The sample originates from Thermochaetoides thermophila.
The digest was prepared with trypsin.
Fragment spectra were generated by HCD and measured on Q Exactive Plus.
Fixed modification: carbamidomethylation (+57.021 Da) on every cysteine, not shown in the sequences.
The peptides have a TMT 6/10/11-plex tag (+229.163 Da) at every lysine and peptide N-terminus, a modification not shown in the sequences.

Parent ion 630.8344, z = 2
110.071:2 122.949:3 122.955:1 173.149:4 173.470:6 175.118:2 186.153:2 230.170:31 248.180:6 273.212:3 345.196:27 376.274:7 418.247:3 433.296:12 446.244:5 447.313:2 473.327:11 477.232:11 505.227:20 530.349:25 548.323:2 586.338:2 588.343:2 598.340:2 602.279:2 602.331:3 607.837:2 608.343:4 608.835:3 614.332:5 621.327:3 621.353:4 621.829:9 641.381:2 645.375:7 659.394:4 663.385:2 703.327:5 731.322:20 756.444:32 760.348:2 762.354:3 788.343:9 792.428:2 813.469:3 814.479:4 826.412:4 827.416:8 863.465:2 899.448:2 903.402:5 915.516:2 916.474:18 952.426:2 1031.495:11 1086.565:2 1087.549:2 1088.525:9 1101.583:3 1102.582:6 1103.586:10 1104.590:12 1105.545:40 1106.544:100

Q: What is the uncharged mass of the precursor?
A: 1259.654 Da, from (m/z − 1.00728) × 2.

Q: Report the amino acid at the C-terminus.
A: K = lysine.

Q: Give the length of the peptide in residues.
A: 7 residues long.

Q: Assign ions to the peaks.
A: 230.170 [intact tag], 345.196 [b1], 376.274 [y1], 473.327 [y2], 477.232 [a2], 505.227 [b2], 530.349 [y3], 602.279 [b3], 621.829 [p-H2O^2+], 641.381 [y4-H2O], 659.394 [y4], 703.327 [a4], 731.322 [b4], 756.444 [y5], 760.348 [a5], 788.343 [b5], 899.448 [y6-NH3], 916.474 [y6]

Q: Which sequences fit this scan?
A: DCPEGPK
Est. probability: 99%
Other candidates: none

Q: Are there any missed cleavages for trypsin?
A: Missed sites: 0.

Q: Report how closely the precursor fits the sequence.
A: Calculation gives m/z 630.8366, hence an error of -3.4 ppm.